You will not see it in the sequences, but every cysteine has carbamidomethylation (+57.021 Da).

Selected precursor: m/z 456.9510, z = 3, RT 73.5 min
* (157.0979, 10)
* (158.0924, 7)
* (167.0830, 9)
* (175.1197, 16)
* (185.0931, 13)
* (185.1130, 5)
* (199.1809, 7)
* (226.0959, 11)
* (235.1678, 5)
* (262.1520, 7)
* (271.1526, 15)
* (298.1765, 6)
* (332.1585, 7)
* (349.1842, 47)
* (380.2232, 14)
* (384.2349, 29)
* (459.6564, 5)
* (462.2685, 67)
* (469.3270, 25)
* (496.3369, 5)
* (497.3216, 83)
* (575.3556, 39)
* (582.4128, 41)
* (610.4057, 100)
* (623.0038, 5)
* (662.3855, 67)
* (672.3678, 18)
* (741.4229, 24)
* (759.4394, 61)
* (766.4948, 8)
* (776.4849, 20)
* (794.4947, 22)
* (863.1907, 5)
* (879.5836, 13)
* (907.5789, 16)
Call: NRLILPSLISSR
Certainty: 99%
Modified residues: none | Elemental formula: C60H109N19O17 | Calculated monoisotopic mass: 1367.8249 Da | Precursor mass error: +4.6 ppm | Intensity explained: 92% | Backbone bonds with an ion: 10 of 11 | Organism: Pogona vitticeps | Measured neutral mass: 1367.831 Da | Residues the ladder does not order: N1-R2
Labelled peaks: 157.10: internal PS-CO | 158.09: y_1-NH3 | 167.08: internal PS-H2O | 175.12: y_1 | 185.09: internal PS | 262.15: y_2 | 271.15: b_2 | 298.18: internal LPS | 332.16: y_3-NH3 | 349.18: y_3 | 380.22: y_7(2+) | 384.23: b_3 | 462.27: y_4 | 469.33: a_4 | 497.32: b_4 | 575.36: y_5 | 582.41: a_5 | 610.41: b_5 | 662.39: y_6 | 741.42: y_7-H2O | 759.44: y_7 | 766.49: a_7 | 776.48: b_7-H2O | 794.49: b_7 | 879.58: a_8 | 907.58: b_8

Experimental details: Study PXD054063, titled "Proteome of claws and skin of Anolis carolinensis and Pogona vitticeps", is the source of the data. The study's record names Anolis carolinensis and Pogona vitticeps. Experimental condition: material: back skin. enzyme=trypsin. Acquisition details: instrument Orbitrap Exploris 480, fragmentation HCD.